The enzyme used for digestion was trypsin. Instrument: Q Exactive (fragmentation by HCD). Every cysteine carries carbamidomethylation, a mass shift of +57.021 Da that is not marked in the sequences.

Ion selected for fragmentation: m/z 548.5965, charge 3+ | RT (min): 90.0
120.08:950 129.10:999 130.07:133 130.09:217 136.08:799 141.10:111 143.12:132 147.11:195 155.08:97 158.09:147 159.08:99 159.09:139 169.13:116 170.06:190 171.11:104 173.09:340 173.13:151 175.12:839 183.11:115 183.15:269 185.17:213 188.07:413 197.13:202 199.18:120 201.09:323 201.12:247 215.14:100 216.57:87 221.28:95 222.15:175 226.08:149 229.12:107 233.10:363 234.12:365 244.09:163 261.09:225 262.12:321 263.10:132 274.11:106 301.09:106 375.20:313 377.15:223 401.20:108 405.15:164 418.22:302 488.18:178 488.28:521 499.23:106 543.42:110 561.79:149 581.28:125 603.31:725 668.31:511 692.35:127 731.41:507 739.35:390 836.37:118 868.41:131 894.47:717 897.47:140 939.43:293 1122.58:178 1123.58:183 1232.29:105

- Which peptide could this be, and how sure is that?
  MENFDIYKDIAER
Posterior probability: 0.99
Competing matches: nothing close

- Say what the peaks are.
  {"175.12": "y1 +R", "375.20": "y3 +AE", "488.28": "y4 +I", "603.31": "y5 +D", "731.41": "y6 +K", "894.47": "y7 +Y", "1122.58": "y9 +DI", "561.79": "y9²⁺", "692.35": "y11²⁺ +NF", "261.09": "b2 +ME", "158.09": "y1-NH3", "233.10": "a2", "377.15": "internal-NFD", "120.08": "imm(F)", "136.08": "imm(Y)", "1123.58": "y9 M+1"}

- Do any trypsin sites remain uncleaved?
  Yes: after K8 (1 in all).

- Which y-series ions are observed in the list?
  y1, y3, y4, y5, y6, y7, y9 and y11.